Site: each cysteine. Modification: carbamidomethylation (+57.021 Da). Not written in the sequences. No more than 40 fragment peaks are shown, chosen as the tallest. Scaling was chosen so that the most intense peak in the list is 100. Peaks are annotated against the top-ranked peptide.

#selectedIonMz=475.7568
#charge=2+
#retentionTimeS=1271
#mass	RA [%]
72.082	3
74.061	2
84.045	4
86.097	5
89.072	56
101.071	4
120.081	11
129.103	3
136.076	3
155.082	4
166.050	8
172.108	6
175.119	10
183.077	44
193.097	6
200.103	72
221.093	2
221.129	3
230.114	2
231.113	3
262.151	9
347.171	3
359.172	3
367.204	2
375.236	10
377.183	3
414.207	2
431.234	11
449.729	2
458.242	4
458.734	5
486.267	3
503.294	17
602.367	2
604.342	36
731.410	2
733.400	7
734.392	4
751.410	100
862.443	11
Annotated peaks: y1 = 175.12, y2 = 262.15, y3 = 375.24, y4 = 503.29, y5 = 604.34, y6 = 751.41, b2 = 200.10, b3 = 347.17, y4-NH3 = 486.27, y6-H2O = 733.40, y6-H2O^2+ = 367.20, y7-NH3 = 862.44, y7-H2O^2+ = 431.23, b2-NH3 = 183.08, a2 = 172.11, int(TQ) = 230.11, int(QFT-H2O) = 359.17, int(QFT) = 377.18, imm T = 74.06, imm Q-NH3 = 84.05, imm L/I = 86.10, imm Q = 101.07, imm F = 120.08, y6-H2O isotope = 734.39
Peptide: AQFTQLSR
Chance of being right: 0.99
Modifications: none; Matched intensity: 78%; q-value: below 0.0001; Source protein: Na(+)-translocating NADH-quinone reductase subunit A (nqrA, Q7N7F4); Residues: 108-115; Precursor neutral mass: 949.499 Da; Residues the ladder does not order: A1-Q2

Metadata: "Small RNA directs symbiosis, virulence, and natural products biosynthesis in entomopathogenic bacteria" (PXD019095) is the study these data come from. The biological material was derived from Photorhabdus laumondii. The enzyme used for digestion was trypsin. MS/MS acquired on Q Exactive.